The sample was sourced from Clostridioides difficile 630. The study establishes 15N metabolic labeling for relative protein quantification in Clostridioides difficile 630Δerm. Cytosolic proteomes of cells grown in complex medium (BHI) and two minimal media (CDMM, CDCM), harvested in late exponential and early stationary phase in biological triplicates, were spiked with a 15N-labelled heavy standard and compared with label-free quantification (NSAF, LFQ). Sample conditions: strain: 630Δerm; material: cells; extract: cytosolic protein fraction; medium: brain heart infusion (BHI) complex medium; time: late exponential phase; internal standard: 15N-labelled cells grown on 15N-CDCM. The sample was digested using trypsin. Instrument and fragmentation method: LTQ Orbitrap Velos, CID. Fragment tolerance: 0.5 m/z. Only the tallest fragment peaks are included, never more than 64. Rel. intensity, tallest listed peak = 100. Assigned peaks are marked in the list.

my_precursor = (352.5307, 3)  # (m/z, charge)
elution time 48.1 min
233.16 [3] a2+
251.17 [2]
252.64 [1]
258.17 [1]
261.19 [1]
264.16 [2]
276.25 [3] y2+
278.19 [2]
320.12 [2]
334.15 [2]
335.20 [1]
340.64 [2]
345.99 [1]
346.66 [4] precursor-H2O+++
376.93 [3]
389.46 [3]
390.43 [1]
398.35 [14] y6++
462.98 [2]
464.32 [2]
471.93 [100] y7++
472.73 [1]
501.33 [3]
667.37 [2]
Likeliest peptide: IFKDYLEK
P(correct): 99%
Close rivals: none found
Modified residues: none | Molecular formula: C51H78N10O14 | Precursor mass error: +0.4 ppm | Matched intensity: 78% | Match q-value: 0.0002 | Protein: Glucose-6-phosphate isomerase (pgi, Q180C9) | Protein positions: 157-164 | Precursor neutral mass: 1054.570 Da | Residues the ladder does not order: K3-L6, E7-K8